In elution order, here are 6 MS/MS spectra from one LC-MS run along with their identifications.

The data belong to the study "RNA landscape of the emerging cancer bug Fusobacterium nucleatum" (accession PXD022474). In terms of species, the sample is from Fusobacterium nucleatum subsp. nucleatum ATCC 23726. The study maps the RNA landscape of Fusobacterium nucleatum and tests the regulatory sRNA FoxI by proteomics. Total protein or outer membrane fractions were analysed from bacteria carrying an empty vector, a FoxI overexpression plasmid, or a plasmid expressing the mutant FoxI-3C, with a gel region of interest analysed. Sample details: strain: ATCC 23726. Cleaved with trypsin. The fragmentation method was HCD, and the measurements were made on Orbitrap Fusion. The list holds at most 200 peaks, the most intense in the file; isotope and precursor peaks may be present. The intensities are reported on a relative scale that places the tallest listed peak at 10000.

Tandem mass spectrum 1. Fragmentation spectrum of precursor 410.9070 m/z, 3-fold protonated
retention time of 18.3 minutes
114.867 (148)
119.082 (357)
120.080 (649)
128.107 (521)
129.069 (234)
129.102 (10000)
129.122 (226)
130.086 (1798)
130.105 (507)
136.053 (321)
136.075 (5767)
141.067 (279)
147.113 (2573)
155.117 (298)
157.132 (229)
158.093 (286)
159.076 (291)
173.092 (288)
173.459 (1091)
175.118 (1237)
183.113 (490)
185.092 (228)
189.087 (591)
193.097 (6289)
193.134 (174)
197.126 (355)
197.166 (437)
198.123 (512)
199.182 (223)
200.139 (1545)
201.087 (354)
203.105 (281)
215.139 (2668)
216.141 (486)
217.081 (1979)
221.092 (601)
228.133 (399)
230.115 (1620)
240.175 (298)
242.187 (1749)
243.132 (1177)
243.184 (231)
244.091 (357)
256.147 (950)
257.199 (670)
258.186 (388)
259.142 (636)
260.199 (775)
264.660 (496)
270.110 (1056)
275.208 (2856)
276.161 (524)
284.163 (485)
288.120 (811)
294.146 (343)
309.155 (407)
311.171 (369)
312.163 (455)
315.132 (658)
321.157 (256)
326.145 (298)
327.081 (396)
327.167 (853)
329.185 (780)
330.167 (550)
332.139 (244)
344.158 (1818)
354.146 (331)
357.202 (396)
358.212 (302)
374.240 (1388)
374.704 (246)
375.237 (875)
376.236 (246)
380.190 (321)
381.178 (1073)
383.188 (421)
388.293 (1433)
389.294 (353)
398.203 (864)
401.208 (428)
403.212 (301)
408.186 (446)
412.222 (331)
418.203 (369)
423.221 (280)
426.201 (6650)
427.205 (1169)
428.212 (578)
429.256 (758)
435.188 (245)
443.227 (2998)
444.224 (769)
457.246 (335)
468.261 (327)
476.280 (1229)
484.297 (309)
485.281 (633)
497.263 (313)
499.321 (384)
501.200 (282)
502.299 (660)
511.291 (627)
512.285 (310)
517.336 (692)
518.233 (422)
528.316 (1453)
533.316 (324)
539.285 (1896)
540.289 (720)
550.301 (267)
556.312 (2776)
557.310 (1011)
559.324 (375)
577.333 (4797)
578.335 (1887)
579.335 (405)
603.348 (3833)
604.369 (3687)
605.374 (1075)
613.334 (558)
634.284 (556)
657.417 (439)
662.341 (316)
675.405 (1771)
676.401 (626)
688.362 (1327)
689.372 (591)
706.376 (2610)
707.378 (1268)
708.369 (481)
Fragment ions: 147.113 = y(1) +K, 275.208 = y(2) +K, 388.293 = y(3) +I, 517.336 = y(4) +E, 604.369 = y(5) +S, 675.405 = y(6) +A, 200.139 = b(2) +KA, 329.185 = b(3) +E, 443.227 = b(4) +N, 556.312 = b(5) +I, 129.102 = y(1)-18, 130.086 = y(1)-17, 257.199 = y(2)-18, 499.321 = y(4)-18, 183.113 = b(2)-17, 311.171 = b(3)-18, 426.201 = b(4)-17, 539.285 = b(5)-17, 528.316 = a(5), 270.110 = internal ASE-18, 288.120 = internal ASE, 315.132 = internal AEN, 330.167 = internal SEI, 401.208 = internal IASE, 428.212 = internal AENI, 130.105 = y(1)-18 13C, 389.294 = y(3) 13C, 427.205 = b(4)-17 13C, 540.289 = b(5)-17 13C, 557.310 = b(5) 13C, 605.374 = y(5) 13C
Sequences that fit:
- KAENIASEIKK (99%)
Precursor error: +1.0 ppm; Intensity explained: 41%; Backbone bonds with an ion: 9 of 10; Precursor neutral mass: 1229.699 Da

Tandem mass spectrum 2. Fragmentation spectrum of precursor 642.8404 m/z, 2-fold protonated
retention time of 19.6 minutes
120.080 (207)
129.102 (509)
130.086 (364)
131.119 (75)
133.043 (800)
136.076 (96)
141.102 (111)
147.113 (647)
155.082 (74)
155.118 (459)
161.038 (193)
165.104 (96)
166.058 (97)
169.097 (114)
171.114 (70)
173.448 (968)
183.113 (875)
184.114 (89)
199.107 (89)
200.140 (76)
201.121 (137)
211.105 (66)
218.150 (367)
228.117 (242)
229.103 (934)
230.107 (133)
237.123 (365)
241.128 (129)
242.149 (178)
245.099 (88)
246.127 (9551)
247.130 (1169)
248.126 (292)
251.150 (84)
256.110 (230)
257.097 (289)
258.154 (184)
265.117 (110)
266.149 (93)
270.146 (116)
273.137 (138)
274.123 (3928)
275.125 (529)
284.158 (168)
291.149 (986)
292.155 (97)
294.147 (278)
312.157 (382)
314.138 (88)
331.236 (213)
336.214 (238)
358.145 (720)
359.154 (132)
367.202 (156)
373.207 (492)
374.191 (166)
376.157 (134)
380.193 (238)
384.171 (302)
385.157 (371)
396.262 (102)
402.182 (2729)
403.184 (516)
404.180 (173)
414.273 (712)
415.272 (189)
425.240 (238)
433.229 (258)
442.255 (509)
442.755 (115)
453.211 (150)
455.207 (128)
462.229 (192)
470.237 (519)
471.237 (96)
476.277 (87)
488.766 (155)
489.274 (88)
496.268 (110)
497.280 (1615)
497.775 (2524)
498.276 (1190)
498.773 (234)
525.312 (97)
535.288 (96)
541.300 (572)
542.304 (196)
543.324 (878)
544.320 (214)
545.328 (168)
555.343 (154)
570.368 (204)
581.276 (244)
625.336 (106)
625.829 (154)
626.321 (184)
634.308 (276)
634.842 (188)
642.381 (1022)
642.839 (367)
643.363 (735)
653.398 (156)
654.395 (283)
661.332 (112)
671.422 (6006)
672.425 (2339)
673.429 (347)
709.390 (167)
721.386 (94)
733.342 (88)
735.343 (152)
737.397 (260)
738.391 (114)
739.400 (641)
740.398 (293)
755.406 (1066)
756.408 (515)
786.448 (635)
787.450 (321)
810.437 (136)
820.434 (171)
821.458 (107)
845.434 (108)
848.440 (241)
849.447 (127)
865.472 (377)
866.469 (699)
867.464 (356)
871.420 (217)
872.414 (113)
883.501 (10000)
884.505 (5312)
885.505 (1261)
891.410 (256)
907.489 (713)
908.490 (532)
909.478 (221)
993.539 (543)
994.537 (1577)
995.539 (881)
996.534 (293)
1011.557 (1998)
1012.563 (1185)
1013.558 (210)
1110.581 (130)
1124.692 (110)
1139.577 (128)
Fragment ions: 147.113 = y(1) +K, 414.273 = y(4) +PGI, 570.368 = y(5) +R, 671.422 = y(6) +T, 336.214 = y(6)^2+, 786.448 = y(7) +D, 883.501 = y(8) +P, 442.255 = y(8)^2+, 1011.557 = y(9) +Q, 274.123 = b(2) +C[Carbamidomethyl]L, 402.182 = b(3) +Q, 871.420 = b(7), 129.102 = y(1)-18, 130.086 = y(1)-17, 396.262 = y(4)-18, 654.395 = y(6)-17, 866.469 = y(8)-17, 993.539 = y(9)-18, 994.537 = y(9)-17, 497.280 = y(9)-18^2+, 497.775 = y(9)-17^2+, 256.110 = b(2)-18, 384.171 = b(3)-18, 385.157 = b(3)-17, 133.043 = a(1), 246.127 = a(2), 642.839 = parent^2+, 155.082 = internal PG, 171.114 = internal GI, 242.149 = internal LQ, 258.154 = internal TR, 314.138 = internal PDT, 470.237 = internal PDTR, 247.130 = a(2) 13C, 275.125 = b(2) 13C, 403.184 = b(3) 13C, 415.272 = y(4) 13C, 442.755 = y(8)^2+ 13C, 471.237 = internal PDTR 13C, 498.276 = y(9)-17^2+ 13C, 498.773 = y(9)-17^2+ 13C2, 672.425 = y(6) 13C, 673.429 = y(6) 13C2, 787.450 = y(7) 13C, 884.505 = y(8) 13C, 885.505 = y(8) 13C2, 995.539 = y(9)-17 13C, 996.534 = y(9)-17 13C2, 1012.563 = y(9) 13C, 1013.558 = y(9) 13C2
Sequences that fit:
- C[Carbamidomethyl]LQPDTRPGIK (99%)
Precursor error: +0.5 ppm; Intensity explained: 72%; Backbone bonds with an ion: 7 of 10; Precursor neutral mass: 1283.666 Da
Probably co-isolated: EVM[Oxidation]PAPTPAPEK/2 at m/z 641.82, with 373.207 = y(3), 376.157 = b(3), 541.300 = y(5), 739.400 = y(7), 810.437 = y(8), 907.489 = y(9)

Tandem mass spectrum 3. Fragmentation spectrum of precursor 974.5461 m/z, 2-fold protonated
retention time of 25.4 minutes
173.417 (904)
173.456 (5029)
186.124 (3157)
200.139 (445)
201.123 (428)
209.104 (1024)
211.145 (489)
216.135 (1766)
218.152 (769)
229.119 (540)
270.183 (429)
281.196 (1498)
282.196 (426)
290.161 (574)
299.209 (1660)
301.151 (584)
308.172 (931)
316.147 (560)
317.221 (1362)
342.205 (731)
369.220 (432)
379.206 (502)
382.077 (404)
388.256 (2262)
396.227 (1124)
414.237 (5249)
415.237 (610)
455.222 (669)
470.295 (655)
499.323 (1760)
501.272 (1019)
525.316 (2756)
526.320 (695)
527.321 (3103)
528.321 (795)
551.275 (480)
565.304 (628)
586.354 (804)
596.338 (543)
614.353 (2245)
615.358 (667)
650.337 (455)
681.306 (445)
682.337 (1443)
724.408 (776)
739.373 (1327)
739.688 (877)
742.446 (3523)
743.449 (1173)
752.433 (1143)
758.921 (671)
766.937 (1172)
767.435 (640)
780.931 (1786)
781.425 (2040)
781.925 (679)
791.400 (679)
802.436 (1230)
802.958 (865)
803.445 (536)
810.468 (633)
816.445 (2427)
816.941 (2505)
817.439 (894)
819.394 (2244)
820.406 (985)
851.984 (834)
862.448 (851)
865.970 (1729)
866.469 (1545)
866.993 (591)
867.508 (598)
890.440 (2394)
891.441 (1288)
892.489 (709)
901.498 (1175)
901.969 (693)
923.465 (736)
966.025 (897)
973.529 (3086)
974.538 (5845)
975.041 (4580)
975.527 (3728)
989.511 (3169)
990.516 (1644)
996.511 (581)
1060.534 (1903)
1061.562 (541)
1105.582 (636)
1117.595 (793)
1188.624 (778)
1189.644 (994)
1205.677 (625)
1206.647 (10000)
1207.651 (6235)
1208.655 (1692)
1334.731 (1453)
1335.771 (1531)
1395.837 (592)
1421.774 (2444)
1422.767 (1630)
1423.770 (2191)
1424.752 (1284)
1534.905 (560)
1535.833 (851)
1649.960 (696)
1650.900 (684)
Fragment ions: 218.152 = y(2) +AK, 317.221 = y(3) +V, 388.256 = y(4) +A, 525.316 = y(5) +H, 752.433 = y(7) +NI, 996.511 = y(9) +ED, 1206.647 = y(11) +PL, 1334.731 = y(12) +K, 1421.774 = y(13) +S, 186.124 = b(2) +GK, 299.209 = b(3) +I, 414.237 = b(4) +D, 527.321 = b(5) +L, 614.353 = b(6) +S, 742.446 = b(7) +K, 1423.770 = b(13), 780.931 = b(14)^2+ +H, 816.445 = b(15)^2+ +A, 865.970 = b(16)^2+ +V, 901.498 = b(17)^2+ +A, 200.139 = y(2)-18, 201.123 = y(2)-17, 1188.624 = y(11)-18, 1189.644 = y(11)-17, 758.921 = y(14)-18^2+, 281.196 = b(3)-18, 396.227 = b(4)-18, 596.338 = b(6)-18, 892.489 = b(17)-18^2+, 499.323 = a(5), 586.354 = a(6), 966.025 = parent-17^2+, 209.104 = internal HA, 211.145 = internal PL, 216.135 = internal SK, 229.119 = internal ID, 308.172 = internal HAV, 342.205 = internal IDL, 470.295 = internal KIDL, 682.337 = internal PLEDNI, 415.237 = b(4) 13C, 526.320 = y(5) 13C, 528.321 = b(5) 13C, 615.358 = b(6) 13C, 743.449 = b(7) 13C, 816.941 = b(15)^2+ 13C, 817.439 = b(15)^2+ 13C2, 866.469 = b(16)^2+ 13C, 1207.651 = y(11) 13C, 1208.655 = y(11) 13C2, 1422.767 = y(13) 13C
Sequences that fit:
- GKIDLSKPLEDNIHAVAK (99%)
Precursor error: -0.7 ppm; Intensity explained: 56%; Backbone bonds with an ion: 13 of 17; Precursor neutral mass: 1947.078 Da

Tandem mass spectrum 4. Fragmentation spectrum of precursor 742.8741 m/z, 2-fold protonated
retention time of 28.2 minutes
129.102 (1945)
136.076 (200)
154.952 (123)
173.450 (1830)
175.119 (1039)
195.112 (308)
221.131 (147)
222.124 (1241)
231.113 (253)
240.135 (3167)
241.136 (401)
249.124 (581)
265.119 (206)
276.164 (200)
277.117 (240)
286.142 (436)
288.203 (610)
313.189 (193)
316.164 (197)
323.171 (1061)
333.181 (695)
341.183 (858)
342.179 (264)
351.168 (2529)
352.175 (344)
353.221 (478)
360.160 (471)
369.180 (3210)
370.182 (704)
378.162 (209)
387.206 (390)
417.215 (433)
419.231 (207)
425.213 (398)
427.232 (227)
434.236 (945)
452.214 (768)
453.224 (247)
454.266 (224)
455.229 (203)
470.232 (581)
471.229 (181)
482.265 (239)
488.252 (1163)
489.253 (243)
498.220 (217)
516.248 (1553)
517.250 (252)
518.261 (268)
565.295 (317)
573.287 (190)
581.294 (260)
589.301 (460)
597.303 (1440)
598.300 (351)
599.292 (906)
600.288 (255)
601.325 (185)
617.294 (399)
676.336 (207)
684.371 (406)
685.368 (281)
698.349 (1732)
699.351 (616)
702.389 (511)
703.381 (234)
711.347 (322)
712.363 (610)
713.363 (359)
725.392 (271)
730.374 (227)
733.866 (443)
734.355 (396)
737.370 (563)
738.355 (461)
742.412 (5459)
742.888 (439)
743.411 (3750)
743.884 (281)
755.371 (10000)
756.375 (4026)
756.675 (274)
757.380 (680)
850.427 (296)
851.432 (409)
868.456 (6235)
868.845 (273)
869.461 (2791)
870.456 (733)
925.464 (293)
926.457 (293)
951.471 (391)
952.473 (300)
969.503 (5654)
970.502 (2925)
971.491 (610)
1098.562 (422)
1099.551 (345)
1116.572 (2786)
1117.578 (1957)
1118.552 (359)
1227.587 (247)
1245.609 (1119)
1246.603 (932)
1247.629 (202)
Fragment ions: 175.119 = y(1) +R, 276.164 = y(2) +T, 434.236 = y(4) +TG, 597.303 = y(5) +Y, 698.349 = y(6) +T, 755.371 = y(7) +G, 868.456 = y(8) +L, 969.503 = y(9) +T, 1116.572 = y(10) +F, 1245.609 = y(11) +E, 240.135 = b(2) +[Gln->pyro-Glu]-QK, 369.180 = b(3) +E, 516.248 = b(4) +F, 617.294 = b(5) +T, 730.374 = b(6) +L, 316.164 = y(3)-17, 417.215 = y(4)-17, 737.370 = y(7)-18, 851.432 = y(8)-17, 1098.562 = y(10)-18, 1099.551 = y(10)-17, 222.124 = b(2)-18, 351.168 = b(3)-18, 599.292 = b(5)-18, 712.363 = b(6)-18, 341.183 = a(3), 488.252 = a(4), 589.301 = a(5), 702.389 = a(6), 733.866 = parent-18^2+, 734.355 = parent-17^2+, 221.131 = internal FT-28, 231.113 = internal FT-18, 249.124 = internal FT, 265.119 = internal TY, 277.117 = internal EF, 419.231 = internal FTLG, 136.076 = immonium Y, 241.136 = b(2) 13C, 352.175 = b(3)-18 13C, 370.182 = b(3) 13C, 489.253 = a(4) 13C, 517.250 = b(4) 13C, 699.351 = y(6) 13C, 713.363 = b(6)-18 13C, 756.375 = y(7) 13C, 757.380 = y(7) 13C2, 869.461 = y(8) 13C, 970.502 = y(9) 13C, 1117.578 = y(10) 13C, 1246.603 = y(11) 13C
Sequences that fit:
- [Gln->pyro-Glu]-QKEFTLGTYTGTR (99%)
Precursor error: +2.0 ppm; Intensity explained: 69%; Backbone bonds with an ion: 10 of 12; Precursor neutral mass: 1483.734 Da

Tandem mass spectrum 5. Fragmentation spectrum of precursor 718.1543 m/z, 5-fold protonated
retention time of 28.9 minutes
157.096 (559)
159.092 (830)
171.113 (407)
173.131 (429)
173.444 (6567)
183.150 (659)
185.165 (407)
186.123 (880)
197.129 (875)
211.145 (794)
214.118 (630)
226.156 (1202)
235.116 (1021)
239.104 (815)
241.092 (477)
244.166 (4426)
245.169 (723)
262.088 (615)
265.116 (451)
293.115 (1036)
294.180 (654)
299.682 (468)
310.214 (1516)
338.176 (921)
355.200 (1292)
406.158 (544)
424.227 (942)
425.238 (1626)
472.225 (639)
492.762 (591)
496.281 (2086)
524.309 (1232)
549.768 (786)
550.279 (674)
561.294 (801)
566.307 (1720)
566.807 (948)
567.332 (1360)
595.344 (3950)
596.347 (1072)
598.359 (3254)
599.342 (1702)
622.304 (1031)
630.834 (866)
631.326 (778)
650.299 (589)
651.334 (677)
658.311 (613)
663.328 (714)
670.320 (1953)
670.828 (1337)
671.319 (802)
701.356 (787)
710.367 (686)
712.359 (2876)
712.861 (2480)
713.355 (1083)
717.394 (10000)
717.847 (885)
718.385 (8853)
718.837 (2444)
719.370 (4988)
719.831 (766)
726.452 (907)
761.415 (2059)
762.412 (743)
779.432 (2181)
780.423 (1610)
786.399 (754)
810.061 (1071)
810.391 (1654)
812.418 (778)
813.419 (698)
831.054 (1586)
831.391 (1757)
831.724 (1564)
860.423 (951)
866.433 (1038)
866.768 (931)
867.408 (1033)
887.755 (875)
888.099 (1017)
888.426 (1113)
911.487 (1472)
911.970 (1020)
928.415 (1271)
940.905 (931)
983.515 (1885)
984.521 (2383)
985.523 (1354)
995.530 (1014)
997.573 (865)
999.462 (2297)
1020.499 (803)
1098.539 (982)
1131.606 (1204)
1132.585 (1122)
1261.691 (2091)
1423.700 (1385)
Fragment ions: 244.166 = y(2) +PK, 598.359 = y(5) +PKE, 299.682 = y(5)^2+, 726.452 = y(6) +K, 1131.606 = y(9) +FEE, 566.307 = y(9)^2+, 630.834 = y(10)^2+ +E, 1423.700 = y(11) +Y, 712.359 = y(11)^2+, 812.418 = y(13)^2+ +SI, 831.054 = y(20)^3+, 887.755 = y(22)^3+ +GI, 197.129 = b(2) +VP, 310.214 = b(3) +L, 524.309 = b(5) +VD, 595.344 = b(6) +A, 779.432 = b(8) +PS, 983.515 = b(10) +FG, 226.156 = y(2)-18, 355.200 = y(3)-18, 761.415 = b(8)-18, 171.113 = internal GI, 183.150 = internal PL-28, 211.145 = internal PL, 262.088 = internal M[Oxidation]N, 265.116 = internal YE-28, 293.115 = internal YE, 425.238 = internal PLVD, 496.281 = internal PLVDA, 245.169 = y(2) 13C, 566.807 = y(9)^2+ 13C, 596.347 = b(6) 13C, 712.861 = y(11)^2+ 13C, 762.412 = b(8)-18 13C, 831.391 = y(20)^3+ 13C, 831.724 = y(20)^3+ 13C2
Sequences that fit:
- VPLVDAPSFGIM[Oxidation]NTKDDM[Oxidation]SIYEFEEKPKEPK (99%)
Precursor error: +2.6 ppm; Intensity explained: 37%; Backbone bonds with an ion: 15 of 30; Precursor neutral mass: 3585.735 Da

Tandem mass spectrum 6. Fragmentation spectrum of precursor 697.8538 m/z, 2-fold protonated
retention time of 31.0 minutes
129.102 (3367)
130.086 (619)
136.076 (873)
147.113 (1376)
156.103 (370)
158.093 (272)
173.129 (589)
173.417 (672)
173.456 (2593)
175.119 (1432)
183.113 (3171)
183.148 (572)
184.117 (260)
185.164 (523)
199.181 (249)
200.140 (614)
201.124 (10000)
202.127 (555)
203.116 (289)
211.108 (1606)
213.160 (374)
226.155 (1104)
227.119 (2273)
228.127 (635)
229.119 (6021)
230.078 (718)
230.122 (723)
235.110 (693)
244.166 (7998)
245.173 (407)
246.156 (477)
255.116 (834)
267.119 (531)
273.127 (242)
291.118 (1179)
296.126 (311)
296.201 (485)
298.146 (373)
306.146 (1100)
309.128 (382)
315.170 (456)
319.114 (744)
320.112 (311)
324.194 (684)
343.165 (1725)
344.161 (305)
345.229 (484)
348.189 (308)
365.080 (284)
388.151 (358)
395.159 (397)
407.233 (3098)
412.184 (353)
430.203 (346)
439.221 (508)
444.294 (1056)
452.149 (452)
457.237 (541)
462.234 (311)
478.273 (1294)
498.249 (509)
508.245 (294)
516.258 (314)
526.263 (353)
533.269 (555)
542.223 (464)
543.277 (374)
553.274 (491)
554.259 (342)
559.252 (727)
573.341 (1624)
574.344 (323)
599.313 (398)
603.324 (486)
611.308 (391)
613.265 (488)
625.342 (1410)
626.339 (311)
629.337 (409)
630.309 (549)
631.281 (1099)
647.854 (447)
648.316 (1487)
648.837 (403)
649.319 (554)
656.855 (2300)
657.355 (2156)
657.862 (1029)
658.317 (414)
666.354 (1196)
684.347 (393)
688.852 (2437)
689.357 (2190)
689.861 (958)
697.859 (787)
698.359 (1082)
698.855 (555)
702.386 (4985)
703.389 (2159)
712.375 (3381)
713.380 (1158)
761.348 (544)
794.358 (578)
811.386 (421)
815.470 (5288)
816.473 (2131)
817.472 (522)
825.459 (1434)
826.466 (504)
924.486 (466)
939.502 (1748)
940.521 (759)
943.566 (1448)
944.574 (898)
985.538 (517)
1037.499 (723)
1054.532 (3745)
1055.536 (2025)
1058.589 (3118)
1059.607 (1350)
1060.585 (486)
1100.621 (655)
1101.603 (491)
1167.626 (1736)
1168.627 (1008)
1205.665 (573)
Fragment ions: 175.119 = y(1) +R, 246.156 = y(2) +A, 345.229 = y(3) +V, 444.294 = y(4) +V, 573.341 = y(5) +E, 702.386 = y(6) +E, 815.470 = y(7) +L, 943.566 = y(8) +K, 1058.589 = y(9) +D, 1205.665 = y(10) +F, 603.324 = y(10)^2+, 452.149 = b(3) +[Acetyl]-M[Oxidation]FD, 158.093 = y(1)-17, 273.127 = b(2)-64, 319.114 = b(2)-18, 388.151 = b(3)-64, 629.337 = b(5)-64, 309.128 = a(2), 688.852 = parent-18^2+, 697.859 = parent^2+, 574.344 = y(5) 13C, 689.357 = parent-18^2+ 13C, 689.861 = parent-18^2+ 13C2, 698.359 = parent^2+ 13C, 698.855 = parent^2+ 13C2, 703.389 = y(6) 13C, 816.473 = y(7) 13C, 817.472 = y(7) 13C2, 944.574 = y(8) 13C
Sequences that fit:
- [Acetyl]-M[Oxidation]FDKLEEVVAR (99%)
Precursor error: +1.4 ppm; Intensity explained: 26%; Backbone bonds with an ion: 10 of 10; Precursor neutral mass: 1393.693 Da
Probably co-isolated: EVIDNLSFAYPK/2 at m/z 698.36, with 147.113 = y(1), 229.119 = b(2), 244.166 = y(2), 407.233 = y(3), 478.273 = y(4), 625.342 = y(5), 712.375 = y(6), 825.459 = y(7), 939.502 = y(8), 1054.532 = y(9)